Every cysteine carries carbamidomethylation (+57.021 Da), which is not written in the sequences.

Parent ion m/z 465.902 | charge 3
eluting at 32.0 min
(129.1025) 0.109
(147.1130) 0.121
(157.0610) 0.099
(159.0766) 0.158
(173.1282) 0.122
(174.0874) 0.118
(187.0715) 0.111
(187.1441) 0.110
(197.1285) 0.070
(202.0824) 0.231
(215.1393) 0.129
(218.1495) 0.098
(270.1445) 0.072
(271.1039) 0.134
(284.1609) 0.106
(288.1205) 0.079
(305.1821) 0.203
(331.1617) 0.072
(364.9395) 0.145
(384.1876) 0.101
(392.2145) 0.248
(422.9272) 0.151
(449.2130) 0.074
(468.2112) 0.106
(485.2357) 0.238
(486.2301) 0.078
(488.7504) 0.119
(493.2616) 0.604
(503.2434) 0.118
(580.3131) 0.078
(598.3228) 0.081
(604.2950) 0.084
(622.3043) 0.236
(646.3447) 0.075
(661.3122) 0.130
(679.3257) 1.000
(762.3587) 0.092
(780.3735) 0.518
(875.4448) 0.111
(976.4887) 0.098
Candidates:
  NSSLTLTGETSSAK (99%)
Modifications: none
Monoisotopic mass: 1394.6889 Da
Explained intensity: 83%
Bond coverage: 10 of 13
From protein: Intraflagellar transport protein 43 homolog (IFT43, Q96FT9)
Location: 41-54
Precursor neutral mass: 1394.684 Da
Assignments: {"147.1130": "y1", "218.1495": "y2", "305.1821": "y3", "392.2145": "y4", "493.2616": "y5", "622.3043": "y6", "679.3257": "y7", "780.3735": "y8", "202.0824": "b2", "503.2434": "b5", "129.1025": "y1-18", "604.2950": "y6-18", "661.3122": "y7-18", "331.1617": "y7-18^2", "762.3587": "y8-18", "875.4448": "y9-18", "976.4887": "y10-18", "488.7504": "y10-18^2", "271.1039": "b3-18", "384.1876": "b4-18", "485.2357": "b5-18", "598.3228": "b6-18", "174.0874": "a2", "159.0766": "internal TG", "187.0715": "internal GE", "187.1441": "internal LT-28", "197.1285": "internal LT-18", "215.1393": "internal LT", "288.1205": "internal TGE"}

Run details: The sample was taken from Homo sapiens. Enzyme used for proteolysis: trypsin. MS/MS fragmentation: HCD.